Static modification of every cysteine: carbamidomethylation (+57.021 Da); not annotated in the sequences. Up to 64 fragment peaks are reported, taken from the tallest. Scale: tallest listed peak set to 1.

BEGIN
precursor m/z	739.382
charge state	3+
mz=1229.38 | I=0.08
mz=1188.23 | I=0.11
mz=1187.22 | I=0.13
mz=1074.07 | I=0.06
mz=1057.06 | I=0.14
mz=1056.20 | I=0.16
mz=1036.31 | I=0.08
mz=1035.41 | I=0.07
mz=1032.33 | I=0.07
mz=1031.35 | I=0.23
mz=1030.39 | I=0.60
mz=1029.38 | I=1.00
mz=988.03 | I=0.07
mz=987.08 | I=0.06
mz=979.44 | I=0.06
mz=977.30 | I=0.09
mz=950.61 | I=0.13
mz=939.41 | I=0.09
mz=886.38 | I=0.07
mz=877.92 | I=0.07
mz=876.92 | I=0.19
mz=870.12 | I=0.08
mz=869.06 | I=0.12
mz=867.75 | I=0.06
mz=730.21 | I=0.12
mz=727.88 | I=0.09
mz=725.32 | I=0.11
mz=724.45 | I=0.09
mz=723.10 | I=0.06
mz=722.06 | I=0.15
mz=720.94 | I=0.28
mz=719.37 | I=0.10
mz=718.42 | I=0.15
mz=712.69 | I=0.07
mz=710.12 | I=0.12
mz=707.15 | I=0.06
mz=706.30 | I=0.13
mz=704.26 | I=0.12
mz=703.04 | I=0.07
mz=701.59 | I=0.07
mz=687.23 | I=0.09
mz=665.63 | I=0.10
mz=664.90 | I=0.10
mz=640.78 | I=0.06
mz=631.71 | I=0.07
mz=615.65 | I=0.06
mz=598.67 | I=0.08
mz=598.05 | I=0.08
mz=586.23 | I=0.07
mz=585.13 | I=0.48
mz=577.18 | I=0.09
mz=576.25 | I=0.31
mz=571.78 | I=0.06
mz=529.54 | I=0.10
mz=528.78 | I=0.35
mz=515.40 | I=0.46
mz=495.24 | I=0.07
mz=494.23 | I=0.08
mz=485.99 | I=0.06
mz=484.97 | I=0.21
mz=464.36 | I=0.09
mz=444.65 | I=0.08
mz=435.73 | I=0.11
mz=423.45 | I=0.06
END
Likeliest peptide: HGSDEAM[+15.9949]GSVSIPLIELFAVK
Assignment confidence: strong
Modified residues: oxidation on M7
Chemical formula: C98H158N24O32S
Theoretical neutral mass: 2215.1195 Da
Intensity explained: 53%
Backbone bonds with an ion: 8 of 20
Taxon: Ceratopteris richardii
Observed mass: 2215.124 Da
Stretches of unproven order: H1-S9, P13-I15, E16-L17, A19-V20
Matched peaks: b9++ = 444.65; b10-H2O++ = 484.97; b10++ = 494.23; y9++ = 515.40; b11-H2O++ = 528.78; y10++ = 571.78; b12-H2O++ = 585.13; y12++ = 664.90; y6 = 706.30; y6 M+1 = 707.15; y14-H2O++ = 727.88; b17-H2O++ = 867.75; b17++ = 876.92; b18++ = 950.61; b10 = 987.08; y9 = 1029.38; y9 M+1 = 1030.39; b20++ = 1035.41; b11-H2O = 1056.20; b11 = 1074.07; b12 = 1187.22; b12 M+1 = 1188.23; y11 = 1229.38

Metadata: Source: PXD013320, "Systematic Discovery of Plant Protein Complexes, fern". Species of origin: Ceratopteris richardii. Sample conditions: run type: fraction series; material: frond extract; extract: native extract, size exclusion chromatography. enzyme=trypsin. The instrument was Orbitrap Fusion. Fragments were measured at unit resolution, so match them within 0.5 m/z.